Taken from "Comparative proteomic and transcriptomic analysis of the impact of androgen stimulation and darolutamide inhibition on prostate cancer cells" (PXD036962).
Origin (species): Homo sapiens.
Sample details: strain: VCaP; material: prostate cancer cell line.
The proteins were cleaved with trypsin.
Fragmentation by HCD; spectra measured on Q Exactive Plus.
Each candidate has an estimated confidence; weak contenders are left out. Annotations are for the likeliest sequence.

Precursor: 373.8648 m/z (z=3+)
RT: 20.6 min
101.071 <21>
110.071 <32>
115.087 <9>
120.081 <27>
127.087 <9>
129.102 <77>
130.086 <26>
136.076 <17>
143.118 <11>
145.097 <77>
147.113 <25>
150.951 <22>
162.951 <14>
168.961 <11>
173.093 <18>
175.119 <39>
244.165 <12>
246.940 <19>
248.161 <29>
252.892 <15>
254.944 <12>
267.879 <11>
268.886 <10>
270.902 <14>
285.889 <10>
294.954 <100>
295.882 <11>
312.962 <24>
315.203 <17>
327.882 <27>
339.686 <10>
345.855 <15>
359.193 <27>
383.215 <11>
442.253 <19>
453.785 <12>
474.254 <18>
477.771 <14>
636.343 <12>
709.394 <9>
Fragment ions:
- 147.11: y1
- 248.16: y2
- 474.25: y8++
- 173.09: b2
- 129.10: y1-H2O
- 130.09: y1-NH3
- 359.19: y3-H2O
- 442.25: y8-CH4SO++
- 145.10: a2
Top candidate: TAGLRPM[Oxidation]ETK
Assignment confidence: fairly high
Modified residues: oxidation on M7
Chemical formula: C46H82N14O16S
Error: -2.5 ppm
Intensity explained: 35%
Organism: Homo sapiens